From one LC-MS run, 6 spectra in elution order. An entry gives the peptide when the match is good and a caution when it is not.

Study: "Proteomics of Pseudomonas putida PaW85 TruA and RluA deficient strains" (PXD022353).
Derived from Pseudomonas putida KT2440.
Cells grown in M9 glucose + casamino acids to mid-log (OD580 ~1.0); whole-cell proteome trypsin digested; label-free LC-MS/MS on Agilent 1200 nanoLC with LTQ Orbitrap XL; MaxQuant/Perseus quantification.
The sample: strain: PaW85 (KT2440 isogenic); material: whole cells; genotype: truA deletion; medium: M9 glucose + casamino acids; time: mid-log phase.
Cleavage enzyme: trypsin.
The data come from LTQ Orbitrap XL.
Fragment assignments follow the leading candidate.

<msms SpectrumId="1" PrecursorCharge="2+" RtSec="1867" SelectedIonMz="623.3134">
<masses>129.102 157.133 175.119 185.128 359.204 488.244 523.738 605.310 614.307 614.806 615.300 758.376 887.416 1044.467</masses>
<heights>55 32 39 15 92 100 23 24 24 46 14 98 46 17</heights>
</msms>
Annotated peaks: 175.119 y1; 359.204 y3; 488.244 y4; 185.128 b2; 758.376 b7; 887.416 b8; 1044.467 y9-NH3; 157.133 a2; 614.307 parent-H2O^2
Rank 1: ALSTRNDEPSR (probable)
Share of listed intensity explained: 74%
From protein: 3-oxoacyl-[acyl-carrier-protein] synthase 2 (fabF, Q88LL4)
Precursor neutral mass: 1244.612 Da

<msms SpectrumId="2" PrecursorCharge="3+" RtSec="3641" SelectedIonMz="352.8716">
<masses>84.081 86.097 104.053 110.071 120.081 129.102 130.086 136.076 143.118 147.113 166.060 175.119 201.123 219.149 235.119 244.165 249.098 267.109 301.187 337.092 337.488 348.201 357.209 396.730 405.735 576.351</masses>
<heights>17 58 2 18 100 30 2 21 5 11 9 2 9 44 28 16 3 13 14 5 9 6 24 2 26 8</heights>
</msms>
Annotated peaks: 147.113 y1; 301.187 y3; 576.351 y5; 357.209 y6^2; 405.735 y7^2; 129.102 y1-H2O; 130.086 y1-NH3; 219.149 a2; 235.119 int PH; 84.081 K-NH3 immonium; 110.071 H immonium; 120.081 F immonium
Rank 1: FVPHFKPGK (probable)
Share of listed intensity explained: 67%
From protein: Integration host factor subunit beta (ihfB, P0A128)
Precursor neutral mass: 1055.593 Da

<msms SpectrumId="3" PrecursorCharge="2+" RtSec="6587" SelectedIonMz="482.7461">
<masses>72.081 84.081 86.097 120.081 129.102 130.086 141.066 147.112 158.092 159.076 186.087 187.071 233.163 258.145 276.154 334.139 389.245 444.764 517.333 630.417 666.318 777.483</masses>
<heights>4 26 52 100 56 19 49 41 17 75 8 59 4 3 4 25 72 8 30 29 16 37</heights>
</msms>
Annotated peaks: -
Rank 1: unidentified
Precursor neutral mass: 963.478 Da

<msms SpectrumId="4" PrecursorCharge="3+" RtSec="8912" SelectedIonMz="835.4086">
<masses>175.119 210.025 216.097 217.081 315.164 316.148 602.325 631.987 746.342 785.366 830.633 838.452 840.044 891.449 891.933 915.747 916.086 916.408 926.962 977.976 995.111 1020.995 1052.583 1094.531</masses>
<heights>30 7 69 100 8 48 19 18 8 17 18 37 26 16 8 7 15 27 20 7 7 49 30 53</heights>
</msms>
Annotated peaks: -
Rank 1: no peptide assigned
Precursor neutral mass: 2503.204 Da

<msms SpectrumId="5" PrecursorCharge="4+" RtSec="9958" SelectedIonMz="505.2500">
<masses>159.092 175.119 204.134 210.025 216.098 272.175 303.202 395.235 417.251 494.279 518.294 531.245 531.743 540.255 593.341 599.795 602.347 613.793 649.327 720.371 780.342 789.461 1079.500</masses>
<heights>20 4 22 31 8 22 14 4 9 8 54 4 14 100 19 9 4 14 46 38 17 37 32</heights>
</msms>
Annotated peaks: -
Rank 1: unidentified
Precursor neutral mass: 2016.971 Da

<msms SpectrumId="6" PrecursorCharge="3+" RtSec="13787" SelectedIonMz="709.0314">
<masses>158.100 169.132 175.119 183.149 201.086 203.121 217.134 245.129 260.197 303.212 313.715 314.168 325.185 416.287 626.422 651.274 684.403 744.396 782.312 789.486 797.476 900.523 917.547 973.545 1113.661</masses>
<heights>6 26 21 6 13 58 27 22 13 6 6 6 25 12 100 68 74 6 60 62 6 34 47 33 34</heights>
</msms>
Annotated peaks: -
Rank 1: none found
Precursor neutral mass: 2124.072 Da